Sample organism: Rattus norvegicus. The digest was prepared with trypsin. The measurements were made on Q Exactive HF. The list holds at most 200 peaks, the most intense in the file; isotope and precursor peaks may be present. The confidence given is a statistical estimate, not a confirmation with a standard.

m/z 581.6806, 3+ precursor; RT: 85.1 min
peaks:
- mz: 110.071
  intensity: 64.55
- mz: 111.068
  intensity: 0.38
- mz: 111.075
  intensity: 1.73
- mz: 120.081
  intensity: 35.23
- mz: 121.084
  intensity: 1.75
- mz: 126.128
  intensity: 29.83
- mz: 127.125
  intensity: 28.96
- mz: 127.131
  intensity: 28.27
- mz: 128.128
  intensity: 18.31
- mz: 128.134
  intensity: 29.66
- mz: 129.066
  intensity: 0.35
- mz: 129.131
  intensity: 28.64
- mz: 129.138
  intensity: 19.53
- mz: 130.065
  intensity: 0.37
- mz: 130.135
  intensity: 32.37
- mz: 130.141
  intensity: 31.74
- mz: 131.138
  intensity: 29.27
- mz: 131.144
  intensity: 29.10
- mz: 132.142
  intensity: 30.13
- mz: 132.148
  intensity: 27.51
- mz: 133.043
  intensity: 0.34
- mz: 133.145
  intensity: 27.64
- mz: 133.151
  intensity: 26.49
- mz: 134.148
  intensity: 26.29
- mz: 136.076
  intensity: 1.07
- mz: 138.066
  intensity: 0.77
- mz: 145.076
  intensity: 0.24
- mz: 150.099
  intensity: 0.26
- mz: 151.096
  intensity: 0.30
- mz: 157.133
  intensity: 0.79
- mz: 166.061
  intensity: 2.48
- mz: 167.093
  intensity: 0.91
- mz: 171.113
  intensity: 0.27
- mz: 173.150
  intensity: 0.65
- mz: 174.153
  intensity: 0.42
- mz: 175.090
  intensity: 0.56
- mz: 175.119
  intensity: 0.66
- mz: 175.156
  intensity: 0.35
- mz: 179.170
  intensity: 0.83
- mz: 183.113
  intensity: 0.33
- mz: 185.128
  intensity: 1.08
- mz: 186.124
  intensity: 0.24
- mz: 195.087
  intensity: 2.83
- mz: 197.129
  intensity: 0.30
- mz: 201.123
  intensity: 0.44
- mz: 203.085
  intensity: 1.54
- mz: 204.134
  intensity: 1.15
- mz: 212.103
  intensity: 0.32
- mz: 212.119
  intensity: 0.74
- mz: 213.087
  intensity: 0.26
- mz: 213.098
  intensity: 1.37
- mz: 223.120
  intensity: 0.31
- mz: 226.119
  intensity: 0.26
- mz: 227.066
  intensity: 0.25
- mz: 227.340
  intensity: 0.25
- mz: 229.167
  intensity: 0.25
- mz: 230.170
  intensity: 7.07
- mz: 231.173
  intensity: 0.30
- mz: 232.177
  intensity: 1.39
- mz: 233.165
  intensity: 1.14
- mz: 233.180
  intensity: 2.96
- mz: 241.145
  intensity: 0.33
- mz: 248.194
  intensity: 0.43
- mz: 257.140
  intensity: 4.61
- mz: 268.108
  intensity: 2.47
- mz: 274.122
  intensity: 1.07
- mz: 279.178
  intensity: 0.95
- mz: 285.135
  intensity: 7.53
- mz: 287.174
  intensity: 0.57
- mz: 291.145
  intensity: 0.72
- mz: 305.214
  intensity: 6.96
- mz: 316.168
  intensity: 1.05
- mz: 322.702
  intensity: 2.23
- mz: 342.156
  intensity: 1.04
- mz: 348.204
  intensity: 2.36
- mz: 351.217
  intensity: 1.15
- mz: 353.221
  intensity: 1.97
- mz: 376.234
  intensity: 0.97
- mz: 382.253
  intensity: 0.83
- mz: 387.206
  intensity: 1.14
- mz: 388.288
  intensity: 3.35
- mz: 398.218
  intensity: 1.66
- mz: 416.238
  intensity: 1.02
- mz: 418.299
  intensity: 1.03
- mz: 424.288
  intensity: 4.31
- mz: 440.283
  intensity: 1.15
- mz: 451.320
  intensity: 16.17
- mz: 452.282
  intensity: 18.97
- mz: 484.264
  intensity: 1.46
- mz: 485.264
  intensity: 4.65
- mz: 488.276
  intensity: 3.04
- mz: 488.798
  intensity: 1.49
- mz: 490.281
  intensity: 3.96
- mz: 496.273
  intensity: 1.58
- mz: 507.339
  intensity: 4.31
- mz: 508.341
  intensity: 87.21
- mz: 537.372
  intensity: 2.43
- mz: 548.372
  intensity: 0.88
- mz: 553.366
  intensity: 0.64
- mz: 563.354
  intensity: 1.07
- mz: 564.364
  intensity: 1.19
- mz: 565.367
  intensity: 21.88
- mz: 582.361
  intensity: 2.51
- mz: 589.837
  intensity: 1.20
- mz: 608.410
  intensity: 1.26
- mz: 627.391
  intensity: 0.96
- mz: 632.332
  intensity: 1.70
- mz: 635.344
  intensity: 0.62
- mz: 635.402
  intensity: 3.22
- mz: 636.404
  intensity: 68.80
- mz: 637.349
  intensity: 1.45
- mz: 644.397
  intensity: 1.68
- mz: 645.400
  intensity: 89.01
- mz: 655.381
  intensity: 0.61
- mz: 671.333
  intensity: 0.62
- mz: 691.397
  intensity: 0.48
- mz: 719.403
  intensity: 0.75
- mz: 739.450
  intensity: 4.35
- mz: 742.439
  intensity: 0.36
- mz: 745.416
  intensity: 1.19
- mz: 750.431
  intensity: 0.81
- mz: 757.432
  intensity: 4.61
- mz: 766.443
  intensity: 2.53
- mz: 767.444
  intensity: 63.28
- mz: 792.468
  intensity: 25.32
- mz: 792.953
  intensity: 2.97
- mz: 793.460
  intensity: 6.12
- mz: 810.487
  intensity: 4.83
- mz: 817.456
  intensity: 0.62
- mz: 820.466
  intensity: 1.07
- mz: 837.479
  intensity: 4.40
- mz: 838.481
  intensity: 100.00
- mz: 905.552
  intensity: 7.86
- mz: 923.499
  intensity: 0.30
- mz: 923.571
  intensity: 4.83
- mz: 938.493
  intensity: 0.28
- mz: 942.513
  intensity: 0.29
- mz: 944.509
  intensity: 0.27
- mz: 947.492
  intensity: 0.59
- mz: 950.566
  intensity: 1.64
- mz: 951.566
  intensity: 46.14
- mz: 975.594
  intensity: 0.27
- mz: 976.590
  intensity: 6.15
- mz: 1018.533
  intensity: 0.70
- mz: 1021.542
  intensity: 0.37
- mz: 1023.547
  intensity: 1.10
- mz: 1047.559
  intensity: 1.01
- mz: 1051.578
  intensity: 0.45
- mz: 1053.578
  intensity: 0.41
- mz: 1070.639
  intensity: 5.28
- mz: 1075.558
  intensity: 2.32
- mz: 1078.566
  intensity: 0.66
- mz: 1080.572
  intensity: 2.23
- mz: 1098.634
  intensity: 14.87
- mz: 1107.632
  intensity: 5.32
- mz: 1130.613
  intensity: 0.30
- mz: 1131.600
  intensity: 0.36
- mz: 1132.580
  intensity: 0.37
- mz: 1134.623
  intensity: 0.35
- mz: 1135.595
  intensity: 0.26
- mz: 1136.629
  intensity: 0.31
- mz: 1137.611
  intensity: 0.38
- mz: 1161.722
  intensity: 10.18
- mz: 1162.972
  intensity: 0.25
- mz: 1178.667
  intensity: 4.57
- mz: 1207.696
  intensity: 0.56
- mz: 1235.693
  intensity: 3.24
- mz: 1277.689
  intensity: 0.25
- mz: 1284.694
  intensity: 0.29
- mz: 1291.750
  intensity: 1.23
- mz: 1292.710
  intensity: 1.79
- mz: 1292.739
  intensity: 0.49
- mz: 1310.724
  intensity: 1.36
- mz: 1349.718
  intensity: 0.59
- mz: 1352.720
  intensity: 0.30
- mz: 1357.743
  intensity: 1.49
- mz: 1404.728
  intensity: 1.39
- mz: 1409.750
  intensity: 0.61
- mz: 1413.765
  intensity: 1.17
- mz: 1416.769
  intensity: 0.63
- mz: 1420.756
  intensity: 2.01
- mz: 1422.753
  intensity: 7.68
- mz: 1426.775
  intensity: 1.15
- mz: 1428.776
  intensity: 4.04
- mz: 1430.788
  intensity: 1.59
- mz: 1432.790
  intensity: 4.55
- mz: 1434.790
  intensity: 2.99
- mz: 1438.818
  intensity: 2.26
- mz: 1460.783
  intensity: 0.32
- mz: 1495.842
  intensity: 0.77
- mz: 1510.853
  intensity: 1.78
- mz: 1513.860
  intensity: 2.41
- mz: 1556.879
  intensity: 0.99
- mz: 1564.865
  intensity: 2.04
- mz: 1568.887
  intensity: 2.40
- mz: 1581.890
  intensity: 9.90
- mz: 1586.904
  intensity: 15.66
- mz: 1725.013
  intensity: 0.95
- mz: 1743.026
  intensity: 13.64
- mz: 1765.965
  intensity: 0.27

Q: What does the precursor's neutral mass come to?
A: Result 1742.020 Da; calc: (m/z − 1.00728) × 3.

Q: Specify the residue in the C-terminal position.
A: Lysine (K)

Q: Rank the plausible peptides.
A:
* [+304.2071]-FIAMALFHGK[+304.2071] | 99%

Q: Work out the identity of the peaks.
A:
immonium H	110.07
immonium H isotope	111.08
immonium F	120.08
immonium F isotope	121.08
reporter ion	126.13
reporter ion	127.13
reporter ion	127.13
reporter ion	128.13
reporter ion	128.13
reporter ion	129.13
reporter ion	129.14
reporter ion	130.14
reporter ion	130.14
reporter ion	131.14
reporter ion	131.14
reporter ion	132.14
reporter ion	132.15
reporter ion	133.15
reporter ion	133.15
reporter ion	134.15
int(IA-CO)	157.13
int(HG-CO)	167.09
int(AM-CO)	175.09
int(IA)	185.13
int(HG)	195.09
int(AM)	203.09
int(FH-CO)	257.14
int(AMA)	274.12
int(FH)	285.14
cleaved tag	305.21
int(IAM)	316.17
int(FHG)	342.16
int(IAMA)	387.21
int(LFH)	398.22
a1	424.29
y1	451.32
b1	452.28
y6^2	488.80
y2	508.34
a2	537.37
b2	565.37
y8^2	589.84
a3	608.41
y3-H2O	627.39
b3	636.40
y3	645.40
a4	739.45
b4	767.44
y4	792.47
a5	810.49
b5-H2O	820.47
b5	838.48
y5	905.55
a6	923.57
b6	951.57
y6	976.59
a7	1070.64
b7	1098.63
y7	1107.63
y8	1178.67
a8	1207.70
b8	1235.69
y9	1291.75
b9	1292.71
precursor	1743.03

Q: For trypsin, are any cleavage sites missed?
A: Missed sites: 0.